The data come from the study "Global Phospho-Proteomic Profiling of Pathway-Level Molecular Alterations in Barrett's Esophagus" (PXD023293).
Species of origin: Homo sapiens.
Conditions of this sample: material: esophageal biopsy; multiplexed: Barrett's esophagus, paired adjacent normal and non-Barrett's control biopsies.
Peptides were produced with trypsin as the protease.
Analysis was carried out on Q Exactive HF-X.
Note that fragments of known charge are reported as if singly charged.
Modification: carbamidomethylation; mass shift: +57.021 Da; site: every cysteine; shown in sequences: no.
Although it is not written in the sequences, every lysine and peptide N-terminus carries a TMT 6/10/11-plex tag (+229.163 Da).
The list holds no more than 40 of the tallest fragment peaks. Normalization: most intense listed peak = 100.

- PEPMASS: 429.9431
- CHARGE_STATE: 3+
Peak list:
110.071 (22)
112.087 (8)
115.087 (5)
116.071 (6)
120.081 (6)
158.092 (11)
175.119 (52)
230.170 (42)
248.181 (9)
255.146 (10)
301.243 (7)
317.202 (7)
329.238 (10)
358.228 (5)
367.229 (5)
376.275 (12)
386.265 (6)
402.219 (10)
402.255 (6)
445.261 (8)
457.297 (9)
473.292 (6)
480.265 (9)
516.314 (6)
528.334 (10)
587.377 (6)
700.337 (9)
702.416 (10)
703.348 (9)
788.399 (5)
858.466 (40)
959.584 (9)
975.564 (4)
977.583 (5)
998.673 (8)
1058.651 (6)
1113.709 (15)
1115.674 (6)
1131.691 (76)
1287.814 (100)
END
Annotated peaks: 175.119 y1 +R, 959.584 y6, 329.238 b1 +V, 457.297 b2 +Q, 528.334 b3 +A, 998.673 b5 +LK, 1113.709 b6 +D, 158.092 y1-NH3, 301.243 a1, 1287.814 precursor, 112.087 immonium R-NH3, 230.170 whole tag
Best match: VQALKDR
Probability: 95%
Error: -0.1 ppm | Cleavages seen: 5 of 6 | Protein match: U6 snRNA-associated Sm-like protein LSm1 (LSM1, O15116) | Order taken from the database: L4-K5